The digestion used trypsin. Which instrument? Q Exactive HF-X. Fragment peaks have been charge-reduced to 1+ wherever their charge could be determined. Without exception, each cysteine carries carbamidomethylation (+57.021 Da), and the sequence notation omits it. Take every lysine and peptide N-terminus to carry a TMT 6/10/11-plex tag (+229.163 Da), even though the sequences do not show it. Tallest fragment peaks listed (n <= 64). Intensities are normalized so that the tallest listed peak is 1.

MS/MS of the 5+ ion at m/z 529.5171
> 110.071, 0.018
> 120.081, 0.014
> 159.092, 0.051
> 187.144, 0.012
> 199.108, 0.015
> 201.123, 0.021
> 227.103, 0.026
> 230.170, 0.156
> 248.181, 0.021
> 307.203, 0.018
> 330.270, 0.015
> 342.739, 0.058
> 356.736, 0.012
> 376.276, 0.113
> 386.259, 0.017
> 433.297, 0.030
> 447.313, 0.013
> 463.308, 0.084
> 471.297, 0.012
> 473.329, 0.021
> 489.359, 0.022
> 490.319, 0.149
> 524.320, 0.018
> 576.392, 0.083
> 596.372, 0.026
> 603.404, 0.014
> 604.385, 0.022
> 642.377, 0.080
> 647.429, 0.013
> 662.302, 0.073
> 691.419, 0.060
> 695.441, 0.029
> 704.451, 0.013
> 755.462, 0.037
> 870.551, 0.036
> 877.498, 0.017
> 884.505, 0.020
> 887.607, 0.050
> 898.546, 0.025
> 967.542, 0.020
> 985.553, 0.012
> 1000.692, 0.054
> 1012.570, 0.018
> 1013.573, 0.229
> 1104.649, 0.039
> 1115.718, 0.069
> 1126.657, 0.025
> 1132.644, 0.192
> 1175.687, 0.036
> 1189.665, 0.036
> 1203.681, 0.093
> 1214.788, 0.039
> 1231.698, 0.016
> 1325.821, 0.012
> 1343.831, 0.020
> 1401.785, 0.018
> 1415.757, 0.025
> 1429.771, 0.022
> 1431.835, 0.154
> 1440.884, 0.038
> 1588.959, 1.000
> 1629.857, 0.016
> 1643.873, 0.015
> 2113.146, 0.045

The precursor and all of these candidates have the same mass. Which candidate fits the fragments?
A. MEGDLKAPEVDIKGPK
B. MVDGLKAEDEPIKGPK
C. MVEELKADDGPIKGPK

A
Match counts for b and y ions: 13 for A, 5 for B and 5 for C.

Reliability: secure
Peak identities:
m/z 376.276: y1
m/z 473.329: y2
m/z 887.607: y4
m/z 1000.692: y5
m/z 1115.718: y6
m/z 1214.788: y7
m/z 1343.831: y8
m/z 1440.884: y9
m/z 662.302: b4
m/z 1132.644: b6
m/z 1203.681: b7
m/z 1429.771: b9
m/z 1643.873: b11
m/z 1325.821: y8-H2O
m/z 1104.649: a6
m/z 1175.687: a7
m/z 1401.785: a9
m/z 230.170: cleaved tag